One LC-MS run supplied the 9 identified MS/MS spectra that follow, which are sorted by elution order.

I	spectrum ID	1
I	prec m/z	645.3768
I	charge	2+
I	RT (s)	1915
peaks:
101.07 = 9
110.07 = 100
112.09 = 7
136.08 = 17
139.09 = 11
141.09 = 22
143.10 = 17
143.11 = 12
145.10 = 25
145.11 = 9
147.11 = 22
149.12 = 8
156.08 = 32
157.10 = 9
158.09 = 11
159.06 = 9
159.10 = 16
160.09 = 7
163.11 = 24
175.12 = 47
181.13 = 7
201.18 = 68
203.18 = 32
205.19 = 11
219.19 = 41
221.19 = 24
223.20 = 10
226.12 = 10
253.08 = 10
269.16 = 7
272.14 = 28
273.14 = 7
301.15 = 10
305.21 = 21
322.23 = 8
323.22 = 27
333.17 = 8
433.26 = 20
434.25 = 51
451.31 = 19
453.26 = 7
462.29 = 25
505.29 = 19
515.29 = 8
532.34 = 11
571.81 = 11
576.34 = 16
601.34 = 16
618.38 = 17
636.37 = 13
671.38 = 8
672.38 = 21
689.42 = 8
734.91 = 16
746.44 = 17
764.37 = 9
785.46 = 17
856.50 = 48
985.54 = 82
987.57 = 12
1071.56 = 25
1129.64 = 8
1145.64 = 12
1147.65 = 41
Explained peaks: 175.12 y1 +R; 601.34 y5; 672.38 y6 +A; 785.46 y7 +L; 856.50 y8 +A; 434.25 b1 +[iTRAQ8plex]-E; 505.29 b2 +A; 618.38 b3 +L; 689.42 b4 +A; 746.44 b5 +G; 987.57 b7 +LQ; 158.09 y1-NH3; 636.37 parent-H2O^2; 101.07 imm. Q; 112.09 imm. R-NH3
Proposed sequence: [iTRAQ8plex]-EALAGLQQR (prob. 99%)
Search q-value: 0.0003

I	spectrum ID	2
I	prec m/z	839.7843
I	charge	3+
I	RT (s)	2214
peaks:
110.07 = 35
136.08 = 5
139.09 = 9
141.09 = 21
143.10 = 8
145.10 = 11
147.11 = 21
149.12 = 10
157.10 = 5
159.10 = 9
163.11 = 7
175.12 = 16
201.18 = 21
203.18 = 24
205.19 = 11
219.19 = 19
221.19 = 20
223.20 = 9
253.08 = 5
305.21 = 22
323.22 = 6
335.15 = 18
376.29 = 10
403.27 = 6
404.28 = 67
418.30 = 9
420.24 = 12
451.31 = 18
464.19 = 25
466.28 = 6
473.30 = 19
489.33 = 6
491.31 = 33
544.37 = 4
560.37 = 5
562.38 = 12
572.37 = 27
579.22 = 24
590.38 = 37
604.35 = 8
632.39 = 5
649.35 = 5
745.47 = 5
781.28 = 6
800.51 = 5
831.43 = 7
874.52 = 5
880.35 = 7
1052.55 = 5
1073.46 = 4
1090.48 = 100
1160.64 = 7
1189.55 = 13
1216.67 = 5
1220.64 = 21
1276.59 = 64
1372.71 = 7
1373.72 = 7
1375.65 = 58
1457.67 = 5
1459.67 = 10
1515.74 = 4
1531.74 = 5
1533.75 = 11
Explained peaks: 175.12 y1 +R; 1052.55 y10; 1220.64 y12 +PA; 420.24 b1 +[iTRAQ8plex]-D; 632.39 b3 +VL; 745.47 b4 +I; 874.52 b5 +E; 1160.64 b8 +GTQ; 649.35 b9^2 +H; 491.31 a2; 110.07 imm. H
Proposed sequence: [iTRAQ8plex]-DVLIEGTQHPAGEAGLEAIHR (prob. 90%)
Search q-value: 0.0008
Likely also present: [iTRAQ8plex]-VSVPIVSDDEC[Carbamidomethyl]R, charge 2, m/z 840.42; its peaks: 335.15 y2; 464.19 y3; 579.22 y4; 590.38 b3; 781.28 y6; 800.51 b5; 880.35 y7; 1090.48 y9; 1189.55 y10; 1216.67 b9; 1276.59 y11

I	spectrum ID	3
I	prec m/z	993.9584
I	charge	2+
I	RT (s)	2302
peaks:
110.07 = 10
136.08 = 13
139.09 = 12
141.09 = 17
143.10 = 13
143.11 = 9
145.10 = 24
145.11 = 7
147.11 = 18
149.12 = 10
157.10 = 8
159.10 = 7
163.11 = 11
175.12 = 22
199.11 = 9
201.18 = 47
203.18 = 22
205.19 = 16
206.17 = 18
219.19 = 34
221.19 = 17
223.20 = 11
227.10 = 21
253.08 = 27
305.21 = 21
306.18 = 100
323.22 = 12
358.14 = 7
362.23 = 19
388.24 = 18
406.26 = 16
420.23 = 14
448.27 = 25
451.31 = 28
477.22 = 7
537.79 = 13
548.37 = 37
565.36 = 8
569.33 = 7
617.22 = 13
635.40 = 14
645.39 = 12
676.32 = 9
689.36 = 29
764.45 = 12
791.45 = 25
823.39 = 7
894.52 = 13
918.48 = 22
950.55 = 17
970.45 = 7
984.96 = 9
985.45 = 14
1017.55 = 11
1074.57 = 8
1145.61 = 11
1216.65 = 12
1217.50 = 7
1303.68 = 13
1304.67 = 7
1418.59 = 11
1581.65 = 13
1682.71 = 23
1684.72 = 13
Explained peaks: 175.12 y1 +R; 477.22 y4 +AAC[Carbamidomethyl]; 676.32 y6 +AQ; 823.39 y7 +F; 970.45 y8 +F; 1217.50 y10 +SC[Carbamidomethyl]; 1418.59 y12 +SN; 1581.65 y13 +Y; 406.26 b1 +[iTRAQ8plex]-T; 569.33 b2 +Y; 984.96 parent-H2O^2; 985.45 parent-NH3^2; 136.08 imm. Y; 305.21 cleaved tag
Proposed sequence: [iTRAQ8plex]-TYSNSC[Carbamidomethyl]FFAQAAC[Carbamidomethyl]R (prob. 90%)
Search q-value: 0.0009

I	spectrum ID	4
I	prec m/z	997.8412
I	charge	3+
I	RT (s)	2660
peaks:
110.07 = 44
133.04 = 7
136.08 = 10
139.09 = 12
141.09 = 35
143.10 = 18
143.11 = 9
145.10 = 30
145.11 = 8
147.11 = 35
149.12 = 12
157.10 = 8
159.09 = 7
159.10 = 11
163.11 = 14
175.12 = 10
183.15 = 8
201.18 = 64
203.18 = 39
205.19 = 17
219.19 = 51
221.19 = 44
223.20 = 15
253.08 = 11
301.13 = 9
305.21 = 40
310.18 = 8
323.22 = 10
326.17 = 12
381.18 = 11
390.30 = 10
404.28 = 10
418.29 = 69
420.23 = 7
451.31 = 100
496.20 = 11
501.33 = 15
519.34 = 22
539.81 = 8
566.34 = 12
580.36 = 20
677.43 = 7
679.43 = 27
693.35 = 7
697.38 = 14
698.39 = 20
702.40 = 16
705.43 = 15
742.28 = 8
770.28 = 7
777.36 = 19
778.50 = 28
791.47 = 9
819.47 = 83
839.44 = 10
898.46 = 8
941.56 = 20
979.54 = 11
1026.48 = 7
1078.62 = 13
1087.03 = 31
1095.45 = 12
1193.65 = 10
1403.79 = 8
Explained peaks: 451.31 y1 +K[iTRAQ8plex]; 580.36 y2 +E; 679.43 y3 +V; 778.50 y4 +V; 941.56 y5 +Y; 1078.62 y6 +H; 539.81 y6^2; 1193.65 y7 +D; 1403.79 y9 +PI; 702.40 y9^2; 839.44 y12^2 +GGC[Carbamidomethyl]; 1087.03 y17^2; 418.29 b1 +[iTRAQ8plex]-L; 519.34 b2 +T; 705.43 b3 +W; 819.47 b4 +N; 501.33 b2-H2O; 390.30 a1; 677.43 a3; 791.47 a4; 301.13 WN internal; 326.17 PID internal; 381.18 PPAD internal; 496.20 PPADD internal; 110.07 imm. H; 133.04 imm. C(cam); 136.08 imm. Y; 159.09 imm. W
Proposed sequence: [iTRAQ8plex]-LTWNPPADDGGC[Carbamidomethyl]PIDHYVVEK[iTRAQ8plex] (prob. 99%)
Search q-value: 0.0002

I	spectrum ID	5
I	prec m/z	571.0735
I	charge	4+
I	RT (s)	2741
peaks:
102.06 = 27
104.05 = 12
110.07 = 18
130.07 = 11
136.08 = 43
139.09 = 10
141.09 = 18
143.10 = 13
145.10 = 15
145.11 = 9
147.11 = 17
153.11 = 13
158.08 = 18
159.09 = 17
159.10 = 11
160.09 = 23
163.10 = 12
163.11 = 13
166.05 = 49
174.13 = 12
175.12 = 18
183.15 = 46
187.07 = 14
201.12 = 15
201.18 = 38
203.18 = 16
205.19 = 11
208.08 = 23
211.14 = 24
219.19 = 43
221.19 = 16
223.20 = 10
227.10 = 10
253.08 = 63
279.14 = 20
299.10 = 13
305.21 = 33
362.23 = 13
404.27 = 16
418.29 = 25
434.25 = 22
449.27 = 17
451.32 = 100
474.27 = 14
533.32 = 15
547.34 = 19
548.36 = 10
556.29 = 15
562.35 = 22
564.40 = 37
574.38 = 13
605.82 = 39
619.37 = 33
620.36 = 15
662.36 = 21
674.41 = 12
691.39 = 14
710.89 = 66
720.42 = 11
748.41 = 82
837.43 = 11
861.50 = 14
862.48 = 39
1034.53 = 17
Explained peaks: 451.32 y1 +K[iTRAQ8plex]; 434.25 y4^2 +EMR; 556.29 y6^2 +ED; 605.82 y7^2 +V; 662.36 y8^2 +I; 710.89 y9^2 +P; 474.27 y9^3; 362.23 b1 +[iTRAQ8plex]-G; 449.27 b2 +S; 562.35 b3 +L; 619.37 b4 +G; 748.41 b5 +E; 861.50 b6 +L; 720.42 a5; 102.06 imm. E; 104.05 imm. M
Proposed sequence: [iTRAQ8plex]-GSLGELPIVEDEMRK[iTRAQ8plex] (prob. 99%)
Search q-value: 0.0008

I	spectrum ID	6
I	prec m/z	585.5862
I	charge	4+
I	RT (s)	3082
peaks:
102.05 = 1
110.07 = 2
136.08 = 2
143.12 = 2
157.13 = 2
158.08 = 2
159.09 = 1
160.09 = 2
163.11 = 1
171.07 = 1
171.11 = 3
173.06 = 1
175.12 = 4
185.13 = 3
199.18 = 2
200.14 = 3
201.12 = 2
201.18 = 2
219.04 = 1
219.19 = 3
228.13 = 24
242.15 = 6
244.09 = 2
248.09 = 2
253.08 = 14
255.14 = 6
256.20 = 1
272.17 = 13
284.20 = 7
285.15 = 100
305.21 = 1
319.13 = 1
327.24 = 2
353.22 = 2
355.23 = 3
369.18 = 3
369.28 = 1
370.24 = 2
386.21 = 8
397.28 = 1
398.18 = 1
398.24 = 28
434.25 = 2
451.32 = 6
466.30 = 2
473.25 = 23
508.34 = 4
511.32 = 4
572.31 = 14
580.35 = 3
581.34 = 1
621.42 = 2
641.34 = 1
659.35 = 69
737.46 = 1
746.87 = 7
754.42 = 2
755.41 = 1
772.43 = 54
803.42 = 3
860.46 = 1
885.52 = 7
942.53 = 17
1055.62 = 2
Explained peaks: 451.32 y1 +K[iTRAQ8plex]; 508.34 y2 +G; 621.42 y3 +L; 434.25 b1 +[iTRAQ8plex]-E; 746.87 b10^2; 803.42 b11^2 +L; 581.34 y8-NH3^2; 572.31 b7-H2O^2; 102.05 imm. E
Proposed sequence: [iTRAQ8plex]-EITDLREDTDLILGK[iTRAQ8plex] (prob. 90%)
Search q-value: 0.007

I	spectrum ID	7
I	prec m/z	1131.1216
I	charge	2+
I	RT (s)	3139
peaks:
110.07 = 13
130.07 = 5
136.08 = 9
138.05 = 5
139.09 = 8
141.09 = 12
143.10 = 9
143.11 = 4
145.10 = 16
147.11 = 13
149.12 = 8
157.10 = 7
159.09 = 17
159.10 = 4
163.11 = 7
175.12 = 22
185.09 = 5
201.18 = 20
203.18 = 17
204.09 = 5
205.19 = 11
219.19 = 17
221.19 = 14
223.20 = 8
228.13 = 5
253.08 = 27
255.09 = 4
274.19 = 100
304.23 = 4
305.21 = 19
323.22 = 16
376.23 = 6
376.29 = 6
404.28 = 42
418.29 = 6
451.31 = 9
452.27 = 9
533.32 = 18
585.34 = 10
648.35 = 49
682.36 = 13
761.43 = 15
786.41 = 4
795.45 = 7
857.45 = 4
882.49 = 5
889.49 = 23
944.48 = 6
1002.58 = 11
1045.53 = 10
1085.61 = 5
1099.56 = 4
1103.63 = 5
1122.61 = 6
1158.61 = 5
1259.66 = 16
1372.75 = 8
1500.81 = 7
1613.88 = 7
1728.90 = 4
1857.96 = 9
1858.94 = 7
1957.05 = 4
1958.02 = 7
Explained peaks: 175.12 y1 +R; 274.19 y2 +V; 585.34 y5 +PVD; 786.41 y7 +SN; 857.45 y8 +A; 944.48 y9 +S; 1045.53 y10 +T; 1158.61 y11 +L; 1259.66 y12 +T; 1372.75 y13 +I; 1500.81 y14 +Q; 1613.88 y15 +I; 1728.90 y16 +D; 1857.96 y17 +E; 404.28 b1 +[iTRAQ8plex]-V; 533.32 b2 +E; 648.35 b3 +D; 761.43 b4 +I; 889.49 b5 +Q; 1002.58 b6 +I; 1103.63 b7 +T; 1085.61 b7-H2O; 376.29 a1; 1122.61 parent-NH3^2
Proposed sequence: [iTRAQ8plex]-VEDIQITLTSASNPVDVR (prob. 99%)
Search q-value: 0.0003

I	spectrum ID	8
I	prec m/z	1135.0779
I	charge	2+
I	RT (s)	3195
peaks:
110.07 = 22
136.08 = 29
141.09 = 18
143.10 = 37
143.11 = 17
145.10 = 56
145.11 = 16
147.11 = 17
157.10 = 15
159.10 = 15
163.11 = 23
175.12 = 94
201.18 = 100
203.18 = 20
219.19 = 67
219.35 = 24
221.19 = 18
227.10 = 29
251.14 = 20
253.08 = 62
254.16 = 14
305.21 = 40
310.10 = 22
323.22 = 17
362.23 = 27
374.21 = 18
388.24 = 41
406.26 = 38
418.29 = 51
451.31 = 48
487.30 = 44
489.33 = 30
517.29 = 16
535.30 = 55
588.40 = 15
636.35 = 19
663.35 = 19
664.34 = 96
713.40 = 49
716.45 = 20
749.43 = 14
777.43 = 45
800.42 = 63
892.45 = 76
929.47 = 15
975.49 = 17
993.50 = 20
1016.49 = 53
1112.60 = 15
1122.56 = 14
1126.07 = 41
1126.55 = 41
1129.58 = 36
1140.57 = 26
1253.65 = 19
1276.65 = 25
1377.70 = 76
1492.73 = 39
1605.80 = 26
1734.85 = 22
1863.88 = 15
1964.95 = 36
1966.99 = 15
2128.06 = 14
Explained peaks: 175.12 y1 +R; 374.21 y3 +AQ; 487.30 y4 +I; 713.40 y6 +PE; 800.42 y7 +S; 929.47 y8 +E; 1016.49 y9 +S; 1129.58 y10 +L; 1276.65 y11 +F; 1377.70 y12 +T; 1492.73 y13 +D; 1605.80 y14 +I; 1734.85 y15 +E; 1863.88 y16 +E; 406.26 b1 +[iTRAQ8plex]-T; 535.30 b2 +E; 664.34 b3 +E; 777.43 b4 +I; 892.45 b5 +D; 993.50 b6 +T; 1140.57 b7 +F; 1253.65 b8 +L; 1966.99 b15; 517.29 b2-H2O; 975.49 b6-H2O; 1122.56 b7-H2O; 636.35 a3; 749.43 a4; 1126.07 parent-H2O^2; 1126.55 parent-NH3^2; 227.10 PE internal
Proposed sequence: [iTRAQ8plex]-TEEIDTFLSESPEIAQR (prob. 99%)
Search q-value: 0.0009

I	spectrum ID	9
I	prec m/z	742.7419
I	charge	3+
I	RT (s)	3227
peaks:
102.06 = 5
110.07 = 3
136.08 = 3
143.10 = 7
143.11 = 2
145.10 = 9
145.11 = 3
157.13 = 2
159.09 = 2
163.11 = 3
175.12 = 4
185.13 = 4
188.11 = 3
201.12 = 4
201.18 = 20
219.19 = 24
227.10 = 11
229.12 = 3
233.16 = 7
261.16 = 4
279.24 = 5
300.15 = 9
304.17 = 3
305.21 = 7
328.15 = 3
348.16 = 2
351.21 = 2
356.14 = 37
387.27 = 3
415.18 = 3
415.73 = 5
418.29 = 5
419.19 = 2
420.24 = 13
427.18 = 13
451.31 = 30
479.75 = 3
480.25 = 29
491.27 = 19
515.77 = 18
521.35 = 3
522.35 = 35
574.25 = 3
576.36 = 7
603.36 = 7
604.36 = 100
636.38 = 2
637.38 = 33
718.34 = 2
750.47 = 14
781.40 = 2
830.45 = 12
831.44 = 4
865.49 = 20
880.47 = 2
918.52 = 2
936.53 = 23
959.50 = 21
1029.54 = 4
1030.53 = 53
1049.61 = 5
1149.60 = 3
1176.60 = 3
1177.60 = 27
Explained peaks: 451.31 y1 +K[iTRAQ8plex]; 522.35 y2 +A; 637.38 y3 +D; 750.47 y4 +L; 865.49 y5 +D; 936.53 y6 +A; 1049.61 y7 +I; 420.24 b1 +[iTRAQ8plex]-D; 491.27 b2 +A; 604.36 b3 +L; 830.45 b5 +PE; 959.50 b6 +E; 1030.53 b7 +A; 1177.60 b8 +F; 918.52 y6-H2O; 576.36 a3; 1149.60 a8; 157.13 AL-CO internal; 185.13 AL internal; 201.12 DL-CO internal; 227.10 PE internal; 229.12 DL internal; 233.16 FI-CO internal; 261.16 FI internal; 300.15 IAD internal; 348.16 EAF internal; 356.14 PEE internal; 415.18 ADLD internal; 427.18 PEEA internal; 574.25 PEEAF internal; 102.06 imm. E; 305.21 cleaved tag
Proposed sequence: [iTRAQ8plex]-DALPEEAFIADLDAK[iTRAQ8plex] (prob. 99%)
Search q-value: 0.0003

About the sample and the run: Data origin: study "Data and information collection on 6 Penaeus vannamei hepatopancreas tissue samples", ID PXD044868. Derived from Penaeus vannamei. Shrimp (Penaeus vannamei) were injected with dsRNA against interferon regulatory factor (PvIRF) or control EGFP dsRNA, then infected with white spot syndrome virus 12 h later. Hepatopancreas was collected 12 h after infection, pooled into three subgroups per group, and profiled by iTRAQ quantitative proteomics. The sample: material: hepatopancreas; treatment: white spot syndrome virus infection; time: 12 h post infection. The protease here was trypsin. Instrument for these spectra: Q Exactive HF.